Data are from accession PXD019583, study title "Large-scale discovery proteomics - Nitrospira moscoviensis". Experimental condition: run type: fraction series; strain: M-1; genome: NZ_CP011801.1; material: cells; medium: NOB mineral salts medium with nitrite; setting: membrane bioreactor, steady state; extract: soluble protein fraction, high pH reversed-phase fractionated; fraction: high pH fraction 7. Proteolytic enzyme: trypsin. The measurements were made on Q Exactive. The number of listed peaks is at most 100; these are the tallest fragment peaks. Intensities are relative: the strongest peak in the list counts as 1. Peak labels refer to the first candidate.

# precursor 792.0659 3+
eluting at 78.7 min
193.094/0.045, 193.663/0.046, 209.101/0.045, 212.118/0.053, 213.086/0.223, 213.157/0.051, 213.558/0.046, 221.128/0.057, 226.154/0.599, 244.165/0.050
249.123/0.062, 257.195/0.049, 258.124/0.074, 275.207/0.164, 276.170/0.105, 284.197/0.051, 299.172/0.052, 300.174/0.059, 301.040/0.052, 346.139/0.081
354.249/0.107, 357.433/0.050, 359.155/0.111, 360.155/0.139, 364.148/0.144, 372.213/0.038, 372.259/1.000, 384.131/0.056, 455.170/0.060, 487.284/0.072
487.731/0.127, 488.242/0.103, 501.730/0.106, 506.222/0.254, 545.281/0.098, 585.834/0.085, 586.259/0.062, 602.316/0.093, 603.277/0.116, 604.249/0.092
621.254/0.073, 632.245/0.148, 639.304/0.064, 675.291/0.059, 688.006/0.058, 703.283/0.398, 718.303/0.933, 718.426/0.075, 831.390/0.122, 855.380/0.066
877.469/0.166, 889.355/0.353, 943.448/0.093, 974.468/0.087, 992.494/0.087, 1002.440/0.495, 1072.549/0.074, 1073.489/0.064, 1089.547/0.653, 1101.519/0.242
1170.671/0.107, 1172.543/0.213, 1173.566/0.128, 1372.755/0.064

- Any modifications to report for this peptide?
  No, none to report.

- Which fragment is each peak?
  {"y2 +KK": 275.21, "y3 +P": 372.26, "y4 +D": 487.28, "y5 +D": 602.32, "y7 +FK": 877.47, "y8 +D": 992.49, "y9 +P": 1089.55, "y9^2": 545.28, "y12 +VAL": 1372.76, "b2 +FT": 249.12, "b3 +D": 364.15, "b5 +MH": 632.25, "b6 +A": 703.28, "b7 +W": 889.36, "b8 +I": 1002.44, "b8^2": 501.73, "b9 +V": 1101.52, "b10 +A": 1172.54, "y2-H2O": 257.20, "y3-H2O": 354.25, "y8-NH3^2": 488.24, "y9-NH3": 1072.55, "b3-H2O": 346.14, "a2": 221.13, "a5": 604.25, "a6": 675.29, "int. HA": 209.10, "int. PD": 213.09, "int. IV": 213.16, "int. PK": 226.15, "int. AW": 258.12, "int. FK": 276.17, "int. IVA": 284.20, "int. KDD": 359.16, "int. PDF": 360.16, "int. DMH": 384.13, "int. DMHA": 455.17, "int. DFKD": 506.22, "int. PDFKD": 603.28, "int. PDFKDD": 718.30}

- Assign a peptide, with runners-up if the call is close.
  FTDMHAWIVALPDFKDDPKK
Assignment confidence: secure